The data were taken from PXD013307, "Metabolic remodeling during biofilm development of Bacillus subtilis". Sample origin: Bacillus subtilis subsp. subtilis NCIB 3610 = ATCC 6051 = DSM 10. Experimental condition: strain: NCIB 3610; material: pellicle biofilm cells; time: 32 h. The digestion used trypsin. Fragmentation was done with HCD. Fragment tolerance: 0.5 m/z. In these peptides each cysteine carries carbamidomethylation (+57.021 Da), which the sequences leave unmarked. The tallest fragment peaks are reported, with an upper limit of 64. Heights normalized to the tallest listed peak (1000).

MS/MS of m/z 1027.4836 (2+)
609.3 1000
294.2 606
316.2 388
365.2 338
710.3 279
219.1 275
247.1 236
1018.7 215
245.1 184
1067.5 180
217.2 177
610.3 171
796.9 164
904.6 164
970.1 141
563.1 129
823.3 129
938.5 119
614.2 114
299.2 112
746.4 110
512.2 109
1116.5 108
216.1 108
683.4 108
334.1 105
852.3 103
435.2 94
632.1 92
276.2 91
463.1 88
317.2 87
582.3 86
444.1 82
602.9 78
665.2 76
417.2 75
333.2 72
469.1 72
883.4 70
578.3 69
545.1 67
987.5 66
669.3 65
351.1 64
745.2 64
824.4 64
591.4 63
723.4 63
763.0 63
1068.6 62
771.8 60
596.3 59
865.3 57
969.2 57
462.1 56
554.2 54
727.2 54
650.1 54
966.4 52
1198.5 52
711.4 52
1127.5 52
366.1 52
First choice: DMSQTSLSHEDITPFAFK [50%] / DMSQTSISHEDITPFAFK [50%]
The sequence fits with Ile and with Leu.
Precursor neutral mass: 2052.953 Da
Assigned peaks, assuming the first: 219.1 a2 | 247.1 b2 | 276.2 y2-H2O | 294.2 y2 | 316.2 b3-H2O | 334.1 b3 | 365.2 y3 | 366.1 y3 M+1 | 444.1 b4-H2O | 462.1 b4 | 512.2 y4 | 545.1 b5-H2O | 563.1 b5 | 602.9 y10 2+ | 609.3 y5 | 610.3 y5 M+1 | 632.1 b6-H2O | 650.1 b6 | 710.3 y6 | 711.4 y6 M+1 | 745.2 b7-H2O | 746.4 y13 2+ | 771.8 b14 2+ | 796.9 y14 2+ | 823.3 y7 | 824.4 y7 M+1 | 904.6 y16 2+ | 938.5 y8 | 970.1 y17 2+ | 1018.7 prec-H2O 2+ | 1067.5 y9 | 1068.6 y9 M+1 | 1116.5 b10